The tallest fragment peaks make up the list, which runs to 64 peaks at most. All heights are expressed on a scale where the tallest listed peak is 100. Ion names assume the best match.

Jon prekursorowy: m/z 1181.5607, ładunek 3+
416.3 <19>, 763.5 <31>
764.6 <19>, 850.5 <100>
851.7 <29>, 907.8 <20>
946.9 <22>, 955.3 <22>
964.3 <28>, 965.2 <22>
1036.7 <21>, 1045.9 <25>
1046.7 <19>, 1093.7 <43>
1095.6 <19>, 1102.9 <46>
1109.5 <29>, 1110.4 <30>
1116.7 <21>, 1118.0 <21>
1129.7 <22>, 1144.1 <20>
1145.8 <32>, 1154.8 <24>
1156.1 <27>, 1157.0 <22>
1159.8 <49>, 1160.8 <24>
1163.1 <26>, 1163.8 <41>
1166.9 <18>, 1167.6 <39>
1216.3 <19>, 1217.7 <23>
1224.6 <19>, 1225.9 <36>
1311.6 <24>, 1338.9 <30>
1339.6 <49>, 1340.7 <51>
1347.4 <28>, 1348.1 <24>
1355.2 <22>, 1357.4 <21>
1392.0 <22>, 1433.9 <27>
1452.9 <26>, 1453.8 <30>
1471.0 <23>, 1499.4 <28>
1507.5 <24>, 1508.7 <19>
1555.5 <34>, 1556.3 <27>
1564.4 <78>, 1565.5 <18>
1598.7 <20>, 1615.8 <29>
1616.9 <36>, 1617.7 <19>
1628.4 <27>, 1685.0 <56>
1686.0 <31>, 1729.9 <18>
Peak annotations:
mz,ion
416.3,y3
763.5,y6
850.5,y7
1109.5,y9
1224.6,y10
1339.6,y11
1452.9,y12
1615.8,y13
1093.7,y18^2
1338.9,y22^2
1357.4,b13
907.8,b17^2
1045.9,b19^2
1102.9,b20^2
1159.8,b21^2
1217.7,b22^2
1347.4,b24^2
1507.5,b27^2
1564.4,b28^2
1628.4,b29^2
1685.0,b30^2
1598.7,y13-17
1555.5,b28-18^2
964.3,b10-18 or b18^2
764.6,y6 M+1
851.7,y7 M+1
1616.9,y13 M+1
Candidate: GTNDDGHVAN[+0.9840]FVETEQVIYLDDC[+57.0215]VSSFIQIR
Reliability: low, 45%
Also possible: GTN[+0.9840]DDGHVANFVETEQVIYLDDC[+57.0215]VSSFIQIR, low, 40%; anything else, very low, 15%
The peaks do not settle the modification site.
Taxon: Mus musculus
Precursor neutral mass: 3541.660 Da

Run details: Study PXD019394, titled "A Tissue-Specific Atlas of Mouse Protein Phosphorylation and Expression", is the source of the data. Sample origin: Mus musculus. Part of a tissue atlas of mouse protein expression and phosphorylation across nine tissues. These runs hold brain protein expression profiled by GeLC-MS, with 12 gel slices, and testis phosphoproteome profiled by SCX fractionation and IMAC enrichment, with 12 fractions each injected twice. Enzyme used for proteolysis: trypsin. Data were collected with CID fragmentation on LTQ Orbitrap. MS2 resolution: low (0.5 m/z tolerance).